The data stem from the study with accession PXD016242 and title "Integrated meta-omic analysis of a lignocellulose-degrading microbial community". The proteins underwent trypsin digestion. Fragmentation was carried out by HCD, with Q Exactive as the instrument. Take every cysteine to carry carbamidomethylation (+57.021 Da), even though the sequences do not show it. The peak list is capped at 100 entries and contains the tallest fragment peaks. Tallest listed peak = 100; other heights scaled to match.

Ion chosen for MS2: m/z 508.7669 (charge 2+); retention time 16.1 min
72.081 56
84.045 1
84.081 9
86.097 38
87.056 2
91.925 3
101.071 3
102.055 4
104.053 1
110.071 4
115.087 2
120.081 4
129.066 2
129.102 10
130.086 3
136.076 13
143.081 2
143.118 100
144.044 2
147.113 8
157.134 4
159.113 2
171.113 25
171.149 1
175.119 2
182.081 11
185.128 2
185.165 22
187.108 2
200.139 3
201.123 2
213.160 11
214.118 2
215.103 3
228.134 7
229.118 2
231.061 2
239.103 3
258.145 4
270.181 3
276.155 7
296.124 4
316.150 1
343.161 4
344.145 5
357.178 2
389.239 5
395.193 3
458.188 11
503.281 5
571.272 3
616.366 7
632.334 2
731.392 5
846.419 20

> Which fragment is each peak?
y(1)+ (147.113), y(2)+ (276.155), y(3)+ (389.239), y(4)+ (503.281), y(5)+ (616.366), y(6)+ (731.392), y(7)+ (846.419), b(2)+ (171.113), y(1)-H2O+ (129.102), y(1)-NH3+ (130.086), a(2)+ (143.118), a(3)+ (258.145), int. VD-CO (187.108), int. LN-CO (200.139), int. DL-CO (201.123), int. VD (215.103), int. LN (228.134), int. DL (229.118), int. DD (231.061), int. DLN (343.161), int. DDL (344.145), int. NIE (357.178), int. DDLN (458.188), imm. V (72.081), imm. E-H2O (84.045), imm. K-NH3 (84.081), imm. L/I (86.097), imm. N (87.056), imm. E (102.055)

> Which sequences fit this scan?
AVDDLNIEK
Confidence in the match: confident

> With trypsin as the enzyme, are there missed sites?
No, none.

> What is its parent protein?
Hydrogenase accessory protein HypB (Cthe_3017, A3DJT4, Acetivibrio thermocellus), residues 104 to 112.

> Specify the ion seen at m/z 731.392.
Peak m/z 731.392 -> y(6)+: the last 6 residues (DLNIEK), charge 1+.